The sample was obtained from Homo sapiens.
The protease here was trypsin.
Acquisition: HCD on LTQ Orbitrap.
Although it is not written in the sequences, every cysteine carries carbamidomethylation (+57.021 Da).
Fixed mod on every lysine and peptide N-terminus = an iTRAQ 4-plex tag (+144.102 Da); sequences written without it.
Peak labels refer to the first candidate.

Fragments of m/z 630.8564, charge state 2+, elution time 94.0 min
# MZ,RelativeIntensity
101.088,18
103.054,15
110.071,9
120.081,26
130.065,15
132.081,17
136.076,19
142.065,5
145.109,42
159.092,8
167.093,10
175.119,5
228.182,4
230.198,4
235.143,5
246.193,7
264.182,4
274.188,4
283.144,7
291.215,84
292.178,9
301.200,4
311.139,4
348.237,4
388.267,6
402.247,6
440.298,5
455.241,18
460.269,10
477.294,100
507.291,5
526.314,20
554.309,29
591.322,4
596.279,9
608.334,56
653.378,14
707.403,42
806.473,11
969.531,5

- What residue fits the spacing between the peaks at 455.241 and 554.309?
  The interval measures 99.068 and matches valine (V), residue mass 99.068.

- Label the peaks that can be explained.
  477.294 (y2+); 291.215 (y1+); 608.334 (y3+); 145.109 (tag ion); 707.403 (y4+); 554.309 (b3+); 120.081 (immonium F); 526.314 (a3+); 136.076 (immonium Y); 455.241 (b2+); 653.378 (b4+); 806.473 (y5+); 460.269 (y2-NH3+); 292.178 (b1+); 159.092 (immonium W); 969.531 (y6+); 274.188 (y1-NH3+); 264.182 (a1+)

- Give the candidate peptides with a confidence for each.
  FYVVMWK (firm)

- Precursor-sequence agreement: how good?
  Calculation gives m/z 630.8563, hence an error of +0.2 ppm.

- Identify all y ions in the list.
  y1, y2, y3, y4, y5 and y6.

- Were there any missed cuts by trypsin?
  Missed cleavages: none.

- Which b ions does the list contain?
  b1, b2, b3 and b4.